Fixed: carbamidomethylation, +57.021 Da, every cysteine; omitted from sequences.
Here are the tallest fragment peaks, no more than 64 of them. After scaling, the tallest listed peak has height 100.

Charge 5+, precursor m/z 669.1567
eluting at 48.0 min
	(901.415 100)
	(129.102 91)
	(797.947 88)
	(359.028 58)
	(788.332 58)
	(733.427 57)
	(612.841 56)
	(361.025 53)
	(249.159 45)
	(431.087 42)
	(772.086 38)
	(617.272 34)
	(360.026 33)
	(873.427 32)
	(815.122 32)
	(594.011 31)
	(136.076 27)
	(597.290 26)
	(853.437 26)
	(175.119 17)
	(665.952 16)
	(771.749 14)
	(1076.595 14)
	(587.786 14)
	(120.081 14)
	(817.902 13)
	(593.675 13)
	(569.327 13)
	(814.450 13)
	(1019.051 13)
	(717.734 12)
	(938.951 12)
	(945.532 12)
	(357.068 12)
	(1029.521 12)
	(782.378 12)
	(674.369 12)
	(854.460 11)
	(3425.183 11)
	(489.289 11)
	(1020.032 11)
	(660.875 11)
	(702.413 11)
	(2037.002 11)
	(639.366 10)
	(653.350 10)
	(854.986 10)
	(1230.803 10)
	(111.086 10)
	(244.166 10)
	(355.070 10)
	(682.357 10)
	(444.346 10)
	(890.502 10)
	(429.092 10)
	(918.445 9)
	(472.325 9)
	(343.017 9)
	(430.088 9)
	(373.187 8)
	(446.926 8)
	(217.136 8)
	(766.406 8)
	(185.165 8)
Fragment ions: {"y1 +R": 175.119, "y6": 853.437, "y8 2+ +KR": 569.327, "y9 2+ +S": 612.841, "y11 2+ +KL": 733.427, "y11 3+": 489.289, "y12 2+ +E": 797.947, "y14 3+ +AI": 593.675, "y16 2+ +EE": 1019.051, "y18 3+ +YI": 771.749, "y19 3+ +K": 814.450, "b5": 617.272, "b7 +NG": 788.332, "b8 +L": 901.415, "b9 +K": 1029.521, "b13 2+": 782.378, "b14 2+ +A": 817.902, "b16 2+ +IE": 938.951, "y10-NH3 2+": 660.875, "y15-H2O 2+": 945.532, "b10-H2O 2+": 587.786, "a8": 873.427, "Y immonium": 136.076, "y18 3+ isotope": 772.086}
Best hit: AMREENGLKYIEEAIEKLSKRHQYHIR
Reliability: 0.99
Modifications: none
Monoisotopic mass: 3340.7463 Da
Cleavages seen: 13 of 26
Source protein: Glutamine synthetase (GLUL, P15104)

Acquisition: Sample from Homo sapiens. Enzymatic digestion was performed using trypsin. Acquired with HCD fragmentation.